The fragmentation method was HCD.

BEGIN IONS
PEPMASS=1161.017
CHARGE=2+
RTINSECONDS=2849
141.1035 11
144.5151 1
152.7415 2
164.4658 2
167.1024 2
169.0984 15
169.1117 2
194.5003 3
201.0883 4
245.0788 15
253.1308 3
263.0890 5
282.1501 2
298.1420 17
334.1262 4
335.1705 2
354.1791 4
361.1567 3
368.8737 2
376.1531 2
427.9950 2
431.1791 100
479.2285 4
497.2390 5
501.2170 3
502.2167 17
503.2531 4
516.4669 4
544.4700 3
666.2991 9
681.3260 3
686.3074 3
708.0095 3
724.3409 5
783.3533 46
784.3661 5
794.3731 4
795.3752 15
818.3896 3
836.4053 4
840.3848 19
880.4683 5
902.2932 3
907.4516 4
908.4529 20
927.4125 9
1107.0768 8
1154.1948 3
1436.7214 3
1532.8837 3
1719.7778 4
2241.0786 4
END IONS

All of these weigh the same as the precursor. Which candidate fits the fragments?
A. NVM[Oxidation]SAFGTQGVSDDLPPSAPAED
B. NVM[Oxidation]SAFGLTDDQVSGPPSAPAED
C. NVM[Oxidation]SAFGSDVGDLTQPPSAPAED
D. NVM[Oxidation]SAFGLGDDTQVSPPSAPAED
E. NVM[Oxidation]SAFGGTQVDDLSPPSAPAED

Answer: B (NVM[Oxidation]SAFGLTDDQVSGPPSAPAED).

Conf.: firm, 99%
Assigned peaks: 431.18 [y4], 783.35 [y8], 840.38 [y9], 298.14 [internal-PAE], 502.22 [y5], 245.08 [y2-H2O], 169.10 [internal-AP], 141.10 [internal-AP-CO], 666.30 [b6], 927.41 [y10], 263.09 [y2], 201.09 [internal-AE], 334.13 [y3], 836.41 [b8], 818.39 [b8-H2O], 686.31 [y7], 361.16 [b3], 501.22 [b5-H2O]